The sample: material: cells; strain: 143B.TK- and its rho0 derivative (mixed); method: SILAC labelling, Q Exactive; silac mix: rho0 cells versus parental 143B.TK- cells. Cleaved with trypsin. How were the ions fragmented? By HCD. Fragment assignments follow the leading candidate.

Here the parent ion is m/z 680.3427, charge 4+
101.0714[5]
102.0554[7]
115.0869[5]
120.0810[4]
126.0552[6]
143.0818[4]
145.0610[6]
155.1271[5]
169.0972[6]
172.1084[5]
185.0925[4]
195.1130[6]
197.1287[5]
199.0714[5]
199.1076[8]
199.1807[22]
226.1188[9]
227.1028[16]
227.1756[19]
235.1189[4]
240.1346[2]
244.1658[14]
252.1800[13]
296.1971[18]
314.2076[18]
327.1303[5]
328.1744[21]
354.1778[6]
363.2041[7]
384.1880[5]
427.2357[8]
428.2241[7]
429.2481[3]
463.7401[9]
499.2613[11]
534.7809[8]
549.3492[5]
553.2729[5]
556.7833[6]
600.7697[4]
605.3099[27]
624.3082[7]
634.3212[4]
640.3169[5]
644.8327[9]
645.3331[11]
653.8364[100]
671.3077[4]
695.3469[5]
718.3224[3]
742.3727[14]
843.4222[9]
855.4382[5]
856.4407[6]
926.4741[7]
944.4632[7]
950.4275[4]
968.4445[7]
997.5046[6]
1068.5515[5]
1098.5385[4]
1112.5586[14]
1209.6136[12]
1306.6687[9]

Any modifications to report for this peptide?
No, none to report.

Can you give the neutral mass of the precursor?
The m/z less the proton mass (1.00728), all multiplied by 4, is 2717.342 Da.

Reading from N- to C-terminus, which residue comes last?
Lysine (K).

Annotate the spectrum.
{"imm(Q)": 101.0714, "imm(E)": 102.0554, "int(AA-CO)": 115.0869, "int(AA)": 143.0818, "int(GS)": 145.0610, "int(PA)": 169.0972, "int(SP)": 185.0925, "int(PP)": 195.1130, "int(EP-CO)": 199.1076, "a2+": 199.1807, "int(QP)": 226.1188, "int(EP)": 227.1028, "b2+": 227.1756, "y2+": 244.1658, "b3-H2O+": 296.1971, "b3+": 314.2076, "y6++": 328.1744, "int(PGAQ)": 354.1778, "int(PPPA)": 363.2041, "b4-H2O+": 427.2357, "y4+": 429.2481, "y11++": 556.7833, "y12++": 605.3099, "y13-H2O++": 644.8327, "y13-H2O++ isotope": 645.3331, "y13++": 653.8364, "y7+": 742.3727, "y8+": 843.4222, "b9+": 855.4382, "b10+": 926.4741, "y9+": 944.4632, "b12+": 1068.5515, "y11+": 1112.5586, "y12+": 1209.6136, "y13+": 1306.6687}

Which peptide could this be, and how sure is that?
  LLSMPGAQGAAAAGSEPPPATTSPEGQPK - firm

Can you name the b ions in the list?
b2, b3, b9, b10 and b12.

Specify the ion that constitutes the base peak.
What appears at m/z 653.8364 is y13++, namely the last 13 residues (PPPATTSPEGQPK), charge 2+.